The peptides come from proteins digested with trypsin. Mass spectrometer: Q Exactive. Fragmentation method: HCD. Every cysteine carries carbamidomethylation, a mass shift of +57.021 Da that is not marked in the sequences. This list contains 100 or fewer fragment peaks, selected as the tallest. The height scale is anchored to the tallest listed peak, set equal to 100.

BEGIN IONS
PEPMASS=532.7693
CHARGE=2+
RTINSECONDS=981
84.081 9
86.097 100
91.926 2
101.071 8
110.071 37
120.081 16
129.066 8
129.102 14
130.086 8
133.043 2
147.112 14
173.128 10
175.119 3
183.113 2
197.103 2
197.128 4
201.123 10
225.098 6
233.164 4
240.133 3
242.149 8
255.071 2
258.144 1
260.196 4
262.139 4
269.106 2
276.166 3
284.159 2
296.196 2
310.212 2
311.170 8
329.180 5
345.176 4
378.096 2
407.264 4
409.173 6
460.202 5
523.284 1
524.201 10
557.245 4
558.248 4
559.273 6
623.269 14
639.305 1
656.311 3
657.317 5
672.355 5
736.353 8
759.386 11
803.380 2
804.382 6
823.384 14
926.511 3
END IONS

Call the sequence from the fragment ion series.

Since the precursor at m/z 532.7693 has charge 2+, its neutral mass is 1063.524 Da.

The y series is read from the C-terminus and starts from water plus a proton (19.018):
y1 147.112: +128.094 = K
y2 262.139: +115.027 = D
y3 409.173: +147.034 = M(+15.99)
y4 524.201: +115.028 = D
y5 623.269: +99.068 = V
y6 736.353: +113.084 = L/I
y7 823.384: +87.031 = S
Between the last y ion and the whole peptide (MH+): 241.15 = a gap that could be L/I + Q

b ions, from the N-terminus, starting at a proton (1.007):
b ion 129.066: +128.059 = a gap that could be Q, or A + G
b ion 242.149: +113.083 = L/I
b ion 329.180: +87.031 = S

From these steps alone: [128.059 Da]LSLVDM(ox)DK. L stands for leucine or isoleucine, which have the same mass.

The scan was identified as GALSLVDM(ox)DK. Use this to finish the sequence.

GA accounts for the 128.059 gap (calc. 128.059).
Total: 1063.522 Da calculated, 1063.524 Da from the precursor.

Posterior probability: 0.99
Assigned peaks:
- 86.097: imm. L/I
- 623.269: y(5)
- 147.112: y(1)
- 823.384: y(7)
- 129.102: y(1)-18
- 759.386: y(7)-64
- 524.201: y(4)
- 201.123: int(LS)
- 173.128: int(LS-28)
- 84.081: imm. K-17
- 130.086: y(1)-17
- 311.170: b(4)-18
- 129.066: b(2)
- 101.071: a(2)
- 242.149: b(3)
- 736.353: y(6)
- 409.173: y(3)
- 559.273: y(5)-64
- 672.355: y(6)-64
- 460.202: y(4)-64
- 329.180: b(4)
- 345.176: y(3)-64
- 262.139: y(2)
- 378.096: int(DM(ox)D)
- 183.113: int(LS-18)
Further peaks fit a co-eluting peptide: HSFNAVFLK, charge 2, m/z 531.79; its peaks: b(2) 225.098, y(2) 260.196, y(3) 407.264, b(5) 557.245, b(6) 656.311, b(7) 803.380